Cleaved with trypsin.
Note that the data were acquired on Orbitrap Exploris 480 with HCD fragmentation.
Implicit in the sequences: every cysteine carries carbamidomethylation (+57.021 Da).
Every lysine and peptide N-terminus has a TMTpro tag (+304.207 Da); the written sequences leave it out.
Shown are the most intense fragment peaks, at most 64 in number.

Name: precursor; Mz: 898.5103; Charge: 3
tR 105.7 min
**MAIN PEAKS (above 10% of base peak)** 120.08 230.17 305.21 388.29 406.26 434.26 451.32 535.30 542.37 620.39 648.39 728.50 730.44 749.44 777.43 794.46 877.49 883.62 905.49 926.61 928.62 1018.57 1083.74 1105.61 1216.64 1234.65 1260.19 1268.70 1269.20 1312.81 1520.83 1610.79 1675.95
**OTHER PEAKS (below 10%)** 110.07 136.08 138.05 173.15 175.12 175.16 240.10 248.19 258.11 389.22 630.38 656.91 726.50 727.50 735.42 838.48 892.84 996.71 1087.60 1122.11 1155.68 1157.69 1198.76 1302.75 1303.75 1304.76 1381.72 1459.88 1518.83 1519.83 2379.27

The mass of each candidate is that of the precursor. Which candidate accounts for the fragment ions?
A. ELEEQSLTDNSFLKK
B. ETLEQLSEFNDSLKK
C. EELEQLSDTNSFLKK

B, namely ETLEQLSEFNDSLKK. Ion matches (b and y): 8 for A, 23 for B and 5 for C.

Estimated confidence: 99%
Fragment assignments: 451.32: y1 | 883.62: y2 | 996.71: y3 | 1083.74: y4 | 542.37: y4 2+ | 1198.76: y5 | 1312.81: y6 | 656.91: y6 2+ | 1459.88: y7 | 730.44: y7 2+ | 1675.95: y9 | 838.48: y9 2+ | 434.26: b1 | 535.30: b2 | 648.39: b3 | 777.43: b4 | 905.49: b5 | 1018.57: b6 | 1105.61: b7 | 1234.65: b8 | 1381.72: b9 | 1610.79: b11 | 1122.11: b14 2+ | 630.38: b3-H2O | 1087.60: b7-H2O | 1216.64: b8-H2O | 406.26: a1 | 620.39: a3 | 749.44: a4 | 877.49: a5 | 892.84: precursor-NH3 3+ | 240.10: internal-EQ-H2O | 258.11: internal-EQ | 120.08: imm(F) | 305.21: cleaved tag